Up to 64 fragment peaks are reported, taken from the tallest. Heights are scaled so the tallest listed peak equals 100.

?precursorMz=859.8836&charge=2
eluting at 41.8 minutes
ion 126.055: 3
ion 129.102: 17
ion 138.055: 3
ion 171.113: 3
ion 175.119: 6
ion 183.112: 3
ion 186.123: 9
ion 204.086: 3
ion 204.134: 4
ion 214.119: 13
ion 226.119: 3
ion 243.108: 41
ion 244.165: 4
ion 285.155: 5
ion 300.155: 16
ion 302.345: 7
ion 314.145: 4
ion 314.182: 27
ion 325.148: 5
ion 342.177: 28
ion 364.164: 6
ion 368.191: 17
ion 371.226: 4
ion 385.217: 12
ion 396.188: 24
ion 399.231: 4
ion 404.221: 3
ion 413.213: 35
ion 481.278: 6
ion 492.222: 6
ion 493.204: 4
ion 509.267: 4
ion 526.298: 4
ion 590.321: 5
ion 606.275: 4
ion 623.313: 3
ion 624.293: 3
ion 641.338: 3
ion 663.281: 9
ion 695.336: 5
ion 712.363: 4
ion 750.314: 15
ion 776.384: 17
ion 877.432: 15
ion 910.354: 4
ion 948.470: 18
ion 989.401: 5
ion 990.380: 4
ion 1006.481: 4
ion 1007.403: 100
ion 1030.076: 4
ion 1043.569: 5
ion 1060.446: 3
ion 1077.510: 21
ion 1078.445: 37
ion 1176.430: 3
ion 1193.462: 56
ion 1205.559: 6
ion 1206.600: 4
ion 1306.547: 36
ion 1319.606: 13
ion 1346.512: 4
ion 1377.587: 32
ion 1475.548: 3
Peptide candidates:
1) GANVAIDAPC[+57.0215]SGNGAC[+57.0215]GK, probability 99%
Modifications: carbamidomethylation on C10 and carbamidomethylation on C16
Monoisotopic mass: 1717.7512 Da
Mass error: +0.8 ppm
Share of listed intensity explained: 74%
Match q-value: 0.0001
Precursor neutral mass: 1717.753 Da
Fragment ions: 204.134 = y(2), 364.164 = y(3), 492.222 = y(5), 606.275 = y(6), 663.281 = y(7), 750.314 = y(8), 910.354 = y(9), 1007.403 = y(10), 1078.445 = y(11), 1193.462 = y(12), 1306.547 = y(13), 1377.587 = y(14), 243.108 = b(3), 342.177 = b(4), 413.213 = b(5), 526.298 = b(6), 712.363 = b(8), 129.102 = y(1)-H2O, 186.123 = y(2)-H2O, 989.401 = y(10)-H2O, 990.380 = y(10)-NH3, 1176.430 = y(12)-NH3, 325.148 = b(4)-NH3, 396.188 = b(5)-NH3, 509.267 = b(6)-NH3, 623.313 = b(7)-H2O, 624.293 = b(7)-NH3, 695.336 = b(8)-NH3, 314.182 = a(4), 385.217 = a(5), 171.113 = internal VA, 214.119 = internal NV, 285.155 = internal ANV, 300.155 = internal AID

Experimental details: Proteolysis: trypsin.